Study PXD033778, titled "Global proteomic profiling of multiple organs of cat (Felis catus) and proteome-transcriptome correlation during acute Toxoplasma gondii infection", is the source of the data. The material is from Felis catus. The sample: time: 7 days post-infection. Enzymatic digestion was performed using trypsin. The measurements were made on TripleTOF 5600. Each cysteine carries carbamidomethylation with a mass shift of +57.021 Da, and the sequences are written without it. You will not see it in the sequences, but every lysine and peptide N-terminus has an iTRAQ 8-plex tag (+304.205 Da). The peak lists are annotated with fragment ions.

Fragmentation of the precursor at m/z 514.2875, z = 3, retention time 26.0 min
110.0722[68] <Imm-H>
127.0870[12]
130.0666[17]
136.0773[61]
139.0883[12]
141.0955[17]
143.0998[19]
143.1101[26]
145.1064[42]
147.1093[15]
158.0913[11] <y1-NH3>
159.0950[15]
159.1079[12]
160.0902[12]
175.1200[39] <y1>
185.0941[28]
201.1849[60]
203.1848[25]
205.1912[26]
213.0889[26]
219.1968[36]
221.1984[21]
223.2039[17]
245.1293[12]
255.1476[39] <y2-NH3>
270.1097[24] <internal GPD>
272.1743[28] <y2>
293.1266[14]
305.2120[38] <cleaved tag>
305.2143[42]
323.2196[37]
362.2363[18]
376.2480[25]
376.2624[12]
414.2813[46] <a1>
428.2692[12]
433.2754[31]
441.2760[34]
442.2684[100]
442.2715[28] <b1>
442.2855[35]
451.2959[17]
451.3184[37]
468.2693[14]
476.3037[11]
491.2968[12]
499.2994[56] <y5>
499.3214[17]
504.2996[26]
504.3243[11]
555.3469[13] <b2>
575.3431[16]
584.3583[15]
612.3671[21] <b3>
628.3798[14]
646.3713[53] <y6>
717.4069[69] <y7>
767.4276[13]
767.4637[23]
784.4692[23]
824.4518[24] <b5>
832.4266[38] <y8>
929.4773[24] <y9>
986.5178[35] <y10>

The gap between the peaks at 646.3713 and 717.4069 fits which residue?
The interval measures 71.0356 and matches alanine (A), residue mass 71.0371.

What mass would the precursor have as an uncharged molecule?
1539.841 Da, calculated as (m/z − 1.00728) × 3.

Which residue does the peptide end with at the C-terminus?
R = arginine.

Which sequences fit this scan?
HLGPDAFGGLPR, 99%

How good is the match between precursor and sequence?
Taking 514.2894 as the calculated m/z, the error equals -3.8 ppm.

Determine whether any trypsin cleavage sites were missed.
No.

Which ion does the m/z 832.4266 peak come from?
m/z 832.4266 is assigned as y8, that is, the last 8 residues (DAFGGLPR), charge 1+.

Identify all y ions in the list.
y1, y2, y5, y6, y7, y8, y9 and y10.